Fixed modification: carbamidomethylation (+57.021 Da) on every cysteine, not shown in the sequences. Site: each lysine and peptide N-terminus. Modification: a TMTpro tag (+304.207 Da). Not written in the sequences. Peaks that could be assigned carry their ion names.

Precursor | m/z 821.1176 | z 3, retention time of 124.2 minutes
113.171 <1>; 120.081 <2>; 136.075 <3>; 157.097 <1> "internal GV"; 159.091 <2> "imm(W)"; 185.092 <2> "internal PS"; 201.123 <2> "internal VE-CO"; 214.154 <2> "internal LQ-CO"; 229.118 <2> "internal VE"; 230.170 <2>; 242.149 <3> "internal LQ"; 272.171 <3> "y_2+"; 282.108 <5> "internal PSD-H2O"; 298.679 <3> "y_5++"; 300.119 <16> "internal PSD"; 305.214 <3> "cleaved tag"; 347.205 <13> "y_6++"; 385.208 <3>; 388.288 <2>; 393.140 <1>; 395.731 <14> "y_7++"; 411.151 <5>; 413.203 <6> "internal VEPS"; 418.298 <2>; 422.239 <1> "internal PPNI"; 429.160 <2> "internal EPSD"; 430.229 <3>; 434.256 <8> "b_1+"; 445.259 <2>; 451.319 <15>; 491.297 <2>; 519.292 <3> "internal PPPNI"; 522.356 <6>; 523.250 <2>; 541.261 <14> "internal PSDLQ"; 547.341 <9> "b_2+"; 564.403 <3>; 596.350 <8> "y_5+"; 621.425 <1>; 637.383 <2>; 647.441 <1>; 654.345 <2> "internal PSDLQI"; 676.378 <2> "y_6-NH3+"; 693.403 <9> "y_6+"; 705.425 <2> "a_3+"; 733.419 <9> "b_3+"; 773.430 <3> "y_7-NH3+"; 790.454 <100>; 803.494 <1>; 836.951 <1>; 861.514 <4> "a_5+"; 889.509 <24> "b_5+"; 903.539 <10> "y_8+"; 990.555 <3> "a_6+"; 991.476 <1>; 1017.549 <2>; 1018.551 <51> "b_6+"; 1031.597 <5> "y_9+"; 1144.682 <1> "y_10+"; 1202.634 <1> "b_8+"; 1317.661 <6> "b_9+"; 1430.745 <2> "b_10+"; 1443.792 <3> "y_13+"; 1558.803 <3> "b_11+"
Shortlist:
1. EIWGVEPSDLQIPPPNIPR | 0.99
Modified residues: only the fixed ones
Monoisotopic mass: 2460.3337 Da
Precursor mass error: -1.1 ppm
Matched intensity: 61%
Bond coverage: 13 of 18
Source protein: Glycogen phosphorylase, brain form (PYGB, P11216)
Protein's organism: Homo sapiens
Precursor neutral mass: 2460.331 Da

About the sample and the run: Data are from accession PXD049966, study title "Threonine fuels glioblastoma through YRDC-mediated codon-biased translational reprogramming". The biological material was derived from Homo sapiens. Sample conditions: strain: GSC456; material: glioblastoma stem cells; health: glioblastoma; fraction: 04. The proteins had been digested by trypsin. For these measurements the instrument was Orbitrap Fusion Lumos and fragmentation was done by HCD.